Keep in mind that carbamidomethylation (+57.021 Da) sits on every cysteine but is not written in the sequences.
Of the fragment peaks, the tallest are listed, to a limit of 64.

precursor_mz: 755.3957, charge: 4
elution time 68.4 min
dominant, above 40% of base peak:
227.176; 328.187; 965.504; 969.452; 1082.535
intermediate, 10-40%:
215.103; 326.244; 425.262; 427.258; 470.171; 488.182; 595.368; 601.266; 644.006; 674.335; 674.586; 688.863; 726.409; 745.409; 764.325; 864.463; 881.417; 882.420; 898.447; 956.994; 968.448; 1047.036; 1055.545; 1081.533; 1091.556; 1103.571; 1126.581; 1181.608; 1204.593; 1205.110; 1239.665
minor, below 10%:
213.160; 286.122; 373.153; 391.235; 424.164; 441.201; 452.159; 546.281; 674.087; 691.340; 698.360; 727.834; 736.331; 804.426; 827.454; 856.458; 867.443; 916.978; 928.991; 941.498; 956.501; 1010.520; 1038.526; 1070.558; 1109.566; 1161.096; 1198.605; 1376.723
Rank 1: ILVPGMSDIYPVEDLHLANNTMGIHLR (confidence 0.99)
Modified residues: none; Intensity explained: 58%; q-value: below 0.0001; Protein match: 30S ribosomal protein S12 methylthiotransferase accessory factor YcaO (GPY51_05545, A0A6L9JJS7); Protein positions: 385-411; Residues whose order the peaks leave open: P4-S7, E13-D14, G23-I24, H25-R27
Annotation: 213.160 [int(LV)], 227.176 [b2], 286.122 [int(PGM)], 326.244 [b3], 373.153 [int(PGMS)], 425.262 [y3], 441.201 [int(PVED)], 488.182 [int(PGMSD)], 595.368 [y5], 601.266 [int(PGMSDI)], 644.006 [y17(3+)], 674.087 [y24(4+)], 674.335 [y24(4+) isotope], 674.586 [y24(4+) 2nd isotope], 688.863 [y12(2+)], 691.340 [int(PVEDLH)], 698.360 [y18(3+)], 726.409 [y6], 745.409 [y13(2+)], 827.454 [y7], 867.443 [y15(2+)], 898.447 [y24(3+)], 916.978 [y16(2+)], 941.498 [y8], 956.501 [y17-H2O(2+)], 956.994 [y17-NH3(2+)], 965.504 [y17(2+)], 1038.526 [y9-NH3], 1047.036 [y18(2+)], 1055.545 [y9], 1103.571 [y19(2+)], 1126.581 [y10], 1161.096 [y20(2+)], 1239.665 [y11], 1376.723 [y12]
Another precursor seems to contribute: DVLVLSPEADFFR, 2+, precursor 754.39. Ions: 215.103 [b2], 328.187 [b3], 427.258 [b4], 881.417 [y7], 968.448 [y8], 1081.533 [y9]

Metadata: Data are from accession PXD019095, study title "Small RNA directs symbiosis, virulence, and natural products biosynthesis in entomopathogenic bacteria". Origin (species): Photorhabdus laumondii. The protein sample was treated with trypsin for digestion. Run on Q Exactive.